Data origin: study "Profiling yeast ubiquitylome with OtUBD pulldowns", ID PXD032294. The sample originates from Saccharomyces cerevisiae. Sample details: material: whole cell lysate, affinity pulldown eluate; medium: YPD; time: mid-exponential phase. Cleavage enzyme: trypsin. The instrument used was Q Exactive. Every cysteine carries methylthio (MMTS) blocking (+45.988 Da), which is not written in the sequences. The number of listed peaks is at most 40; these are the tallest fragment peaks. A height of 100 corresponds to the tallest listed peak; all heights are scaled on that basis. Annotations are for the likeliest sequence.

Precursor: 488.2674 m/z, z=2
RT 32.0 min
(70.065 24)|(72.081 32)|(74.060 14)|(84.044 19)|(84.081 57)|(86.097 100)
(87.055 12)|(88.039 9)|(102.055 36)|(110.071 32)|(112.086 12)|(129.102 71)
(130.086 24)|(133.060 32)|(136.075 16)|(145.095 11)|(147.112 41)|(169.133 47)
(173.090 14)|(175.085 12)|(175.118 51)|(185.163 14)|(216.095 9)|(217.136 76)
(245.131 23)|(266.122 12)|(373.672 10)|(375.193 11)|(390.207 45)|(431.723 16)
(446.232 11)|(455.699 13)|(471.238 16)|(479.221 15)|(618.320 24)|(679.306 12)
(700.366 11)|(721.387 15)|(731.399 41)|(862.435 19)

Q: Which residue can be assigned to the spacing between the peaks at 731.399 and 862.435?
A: With a residue mass of 131.040, methionine (M) matches the gap of 131.036.

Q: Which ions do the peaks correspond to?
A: 147.112 (y1 +K); 375.193 (y3 +NN); 618.320 (y5 +DK); 731.399 (y6 +I); 862.435 (y7 +M); 431.723 (y7^2); 245.131 (b2 +IM); 129.102 (y1-H2O); 130.086 (y1-NH3); 217.136 (a2); 84.081 (imm K-NH3); 86.097 (imm L/I); 87.055 (imm N); 88.039 (imm D)

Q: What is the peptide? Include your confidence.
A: IMIDKNNK (0.99)

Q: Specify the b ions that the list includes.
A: b2.

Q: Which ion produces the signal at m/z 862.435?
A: Ion y7 is the peak at m/z 862.435: the last 7 residues (MIDKNNK), charge 1+.

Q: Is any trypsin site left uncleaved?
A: 1: after K5.